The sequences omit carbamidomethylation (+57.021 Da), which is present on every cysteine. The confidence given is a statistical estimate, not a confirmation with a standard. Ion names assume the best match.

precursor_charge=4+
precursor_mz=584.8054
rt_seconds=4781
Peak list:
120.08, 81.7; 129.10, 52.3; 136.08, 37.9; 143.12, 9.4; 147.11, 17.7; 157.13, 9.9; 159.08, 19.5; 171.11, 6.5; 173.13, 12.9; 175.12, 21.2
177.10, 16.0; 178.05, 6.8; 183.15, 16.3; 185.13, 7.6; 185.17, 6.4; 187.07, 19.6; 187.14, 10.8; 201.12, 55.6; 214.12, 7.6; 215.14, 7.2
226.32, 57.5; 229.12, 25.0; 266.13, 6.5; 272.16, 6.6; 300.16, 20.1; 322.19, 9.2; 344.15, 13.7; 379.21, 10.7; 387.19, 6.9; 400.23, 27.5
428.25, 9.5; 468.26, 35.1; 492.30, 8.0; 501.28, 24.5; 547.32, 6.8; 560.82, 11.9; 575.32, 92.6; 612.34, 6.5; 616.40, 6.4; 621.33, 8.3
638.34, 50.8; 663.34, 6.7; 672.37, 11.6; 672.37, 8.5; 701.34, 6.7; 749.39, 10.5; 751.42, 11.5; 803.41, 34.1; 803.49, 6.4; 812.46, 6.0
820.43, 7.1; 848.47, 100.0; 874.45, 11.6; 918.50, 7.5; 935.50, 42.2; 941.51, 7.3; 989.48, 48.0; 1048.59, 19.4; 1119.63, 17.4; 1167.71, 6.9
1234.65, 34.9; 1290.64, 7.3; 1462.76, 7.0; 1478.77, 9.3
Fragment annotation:
m/z 175.12: y1
m/z 400.23: y3
m/z 501.28: y4
m/z 638.34: y5
m/z 751.42: y6
m/z 848.47: y7
m/z 935.50: y8
m/z 468.26: y8++
m/z 1048.59: y9
m/z 1119.63: y10
m/z 1234.65: y11
m/z 1462.76: y13
m/z 428.25: b4
m/z 575.32: b5
m/z 672.37: b6
m/z 803.41: b7
m/z 874.45: b8
m/z 989.48: b9
m/z 547.32: a5
m/z 143.12: int GI-CO
m/z 157.13: int AL-CO
m/z 159.08: int AD-CO
m/z 171.11: int GI
m/z 173.13: int LS-CO
m/z 185.13: int AL
m/z 187.07: int AD
m/z 201.12: int LS
m/z 229.12: int DL
m/z 272.16: int ALS
m/z 300.16: int GIE
m/z 344.15: int DLD
m/z 387.19: int DALS
m/z 120.08: imm F
Peptide candidates: {"KGIEFPMADLDALSPIHTPQR": 0.99}
Modifications: none
Formula: C104H166N28O31S
Theoretical neutral mass: 2335.1995 Da
Explained intensity: 70%
Bond coverage: 16 of 20
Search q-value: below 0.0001
From protein: Target of myb1 like 2 membrane trafficking protein (Tom1l2, A0A8I5ZP70)
Residues: 147-167
Probable second peptide in the scan: HQILEQAVEDYAETVHQLSK/4 at m/z 585.30, with y1 147.11, b2 266.13, b3 379.21, b4 492.30, y5 612.34, b5 621.33, b6 749.39, y7 812.46, b7 820.43, y8 941.51

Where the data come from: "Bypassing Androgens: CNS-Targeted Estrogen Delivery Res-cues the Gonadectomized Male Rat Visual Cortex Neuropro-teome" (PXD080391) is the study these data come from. The specimen is from Rattus norvegicus. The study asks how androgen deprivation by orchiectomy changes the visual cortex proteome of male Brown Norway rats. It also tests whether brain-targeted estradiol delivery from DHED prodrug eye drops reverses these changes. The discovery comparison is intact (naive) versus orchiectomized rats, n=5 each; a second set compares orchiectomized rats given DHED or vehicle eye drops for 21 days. Sample details: strain: Brown Norway; material: visual cortex; treatment: orchiectomy. The protein sample was treated with trypsin for digestion. Instrument: Orbitrap Exploris 480.